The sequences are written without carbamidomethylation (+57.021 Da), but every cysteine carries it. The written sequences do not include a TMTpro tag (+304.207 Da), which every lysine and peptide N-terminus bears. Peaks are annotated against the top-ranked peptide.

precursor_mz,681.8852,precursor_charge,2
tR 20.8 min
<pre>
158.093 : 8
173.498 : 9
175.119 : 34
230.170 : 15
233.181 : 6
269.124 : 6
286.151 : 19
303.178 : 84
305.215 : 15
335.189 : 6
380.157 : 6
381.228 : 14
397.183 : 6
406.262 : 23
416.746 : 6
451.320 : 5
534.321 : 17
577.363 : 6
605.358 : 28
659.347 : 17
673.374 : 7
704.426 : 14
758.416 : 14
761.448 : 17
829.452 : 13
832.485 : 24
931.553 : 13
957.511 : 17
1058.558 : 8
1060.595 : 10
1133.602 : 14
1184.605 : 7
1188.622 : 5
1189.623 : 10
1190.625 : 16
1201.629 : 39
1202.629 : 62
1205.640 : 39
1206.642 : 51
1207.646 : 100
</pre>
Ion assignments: 175.12 = y1 +R | 303.18 = y2 +Q | 659.35 = y6 | 758.42 = y7 +V | 829.45 = y8 +A | 957.51 = y9 +Q | 406.26 = b1 +T | 534.32 = b2 +Q | 605.36 = b3 +A | 704.43 = b4 +V | 761.45 = b5 +G | 832.49 = b6 +A | 931.55 = b7 +V | 1060.60 = b8 +E | 158.09 = y1-NH3 | 286.15 = y2-NH3 | 577.36 = a3 | 673.37 = p-NH3++ | 305.22 = cleaved tag
Top candidate: TQAVGAVEQR
Confidence in the match: 0.99
Could also be: none found
PTMs: only the fixed ones
Calculated monoisotopic mass: 1361.7588 Da
Precursor error: -2.1 ppm
Backbone bonds with an ion: 9 of 9
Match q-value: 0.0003

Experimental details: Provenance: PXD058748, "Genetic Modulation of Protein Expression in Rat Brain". Species of origin: Rattus norvegicus. Conditions of this sample: material: whole brain. The digestion used trypsin. Peptides were fragmented with HCD and the spectra were recorded on Orbitrap Fusion.